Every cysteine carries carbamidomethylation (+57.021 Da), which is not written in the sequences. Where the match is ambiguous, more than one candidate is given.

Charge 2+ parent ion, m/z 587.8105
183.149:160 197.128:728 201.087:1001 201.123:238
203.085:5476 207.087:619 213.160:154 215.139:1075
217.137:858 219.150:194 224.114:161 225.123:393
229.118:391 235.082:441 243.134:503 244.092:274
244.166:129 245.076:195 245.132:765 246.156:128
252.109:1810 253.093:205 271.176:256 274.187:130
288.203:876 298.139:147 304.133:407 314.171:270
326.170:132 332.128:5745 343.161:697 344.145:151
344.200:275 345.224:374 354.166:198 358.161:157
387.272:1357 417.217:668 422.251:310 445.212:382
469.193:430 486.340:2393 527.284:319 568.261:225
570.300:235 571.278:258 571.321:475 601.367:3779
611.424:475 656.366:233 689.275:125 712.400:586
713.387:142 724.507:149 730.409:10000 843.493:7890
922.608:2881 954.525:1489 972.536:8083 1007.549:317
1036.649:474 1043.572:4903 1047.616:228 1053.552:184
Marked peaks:
288.203 y2
387.272 y3
486.340 y4
601.367 y5
730.409 y6
843.493 y7
422.251 y7(2+)
972.536 y8
1043.572 y9
203.085 b2
332.128 b3
445.212 b4
689.275 b6
271.176 y2-NH3
712.400 y6-H2O
713.387 y6-NH3
954.525 y8-H2O
304.133 a3
417.217 a4
201.087 internal AE
213.160 internal VL
215.139 internal EI-CO
225.123 internal EI-H2O
243.134 internal EI
245.076 internal ED
314.171 internal AEI
344.145 internal EDV
358.161 internal IED
Proposed peptides:
1) MAEIEDVVLR, probability 99%
Mods: none
Precursor mass error: +0.1 ppm
Share of listed intensity explained: 79%
Backbone bonds with an ion: 8 of 9
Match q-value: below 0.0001
Taxon: Chaetomium thermophilum
Residues whose order the peaks leave open: L9-R10
Likely co-fragmented peptide: HNPTIPILLR (2+), giving b2 252.109, y5 611.424, y6 724.507, y8 922.608, y9 1036.649

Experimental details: The sample material stems from Thermochaetoides thermophila. The sample: material: purified mitochondrial complex I. Proteins were cut into peptides with trypsin. Instrument: Orbitrap Fusion Lumos, HCD.